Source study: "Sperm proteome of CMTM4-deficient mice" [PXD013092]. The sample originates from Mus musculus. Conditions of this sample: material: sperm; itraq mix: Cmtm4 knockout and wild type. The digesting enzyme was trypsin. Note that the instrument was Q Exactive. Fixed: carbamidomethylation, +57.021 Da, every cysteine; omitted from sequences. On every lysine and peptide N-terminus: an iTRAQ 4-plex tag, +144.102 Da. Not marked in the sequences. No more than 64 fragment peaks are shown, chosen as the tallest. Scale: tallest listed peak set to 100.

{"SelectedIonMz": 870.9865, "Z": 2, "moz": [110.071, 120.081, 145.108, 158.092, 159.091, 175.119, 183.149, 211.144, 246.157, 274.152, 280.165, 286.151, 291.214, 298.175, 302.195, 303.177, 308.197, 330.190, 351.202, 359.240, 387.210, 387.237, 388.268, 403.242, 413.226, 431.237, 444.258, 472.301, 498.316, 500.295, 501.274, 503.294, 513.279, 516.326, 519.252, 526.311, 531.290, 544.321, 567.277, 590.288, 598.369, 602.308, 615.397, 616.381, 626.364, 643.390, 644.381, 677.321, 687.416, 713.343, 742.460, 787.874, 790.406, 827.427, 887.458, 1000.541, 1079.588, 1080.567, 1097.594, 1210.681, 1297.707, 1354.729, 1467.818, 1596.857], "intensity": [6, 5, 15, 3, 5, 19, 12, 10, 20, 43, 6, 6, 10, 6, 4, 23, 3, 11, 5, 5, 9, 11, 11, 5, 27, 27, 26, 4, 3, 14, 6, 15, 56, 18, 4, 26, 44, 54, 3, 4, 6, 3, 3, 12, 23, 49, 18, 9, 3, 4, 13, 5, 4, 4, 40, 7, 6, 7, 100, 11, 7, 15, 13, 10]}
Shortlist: {"ELGSLPLPLSASEQR": "99%"}
Mods: only the fixed ones
Elemental formula: C73[13C]3H129N20[15N]O25
Cleavages seen: 13 of 14
Protein match: Syntaxin-12 (Stx12, Q9ER00)
Location: 83-97
Organism: Mus musculus
Neutral mass: 1739.958 Da
Residues whose order the peaks leave open: S12-E13
Ions assigned: 145.11 = intact tag | 158.09 = y1-NH3 | 175.12 = y1 | 183.15 = int LP-CO | 211.14 = int LP | 246.16 = a1 | 274.15 = b1 | 280.17 = int SLP-H2O | 286.15 = y2-NH3 | 298.18 = int SLP | 303.18 = y2 | 308.20 = int PLP | 359.24 = a2 | 387.24 = b2 | 444.26 = b3 | 503.29 = a4 | 513.28 = b4-H2O | 519.25 = y4 | 531.29 = b4 | 590.29 = y5 | 626.36 = b5-H2O | 677.32 = y6 | 790.41 = y7 | 887.46 = y8 | 1000.54 = y9 | 1079.59 = y10-H2O | 1080.57 = y10-NH3 | 1097.59 = y10 | 1210.68 = y11 | 1297.71 = y12 | 1354.73 = y13 | 1467.82 = y14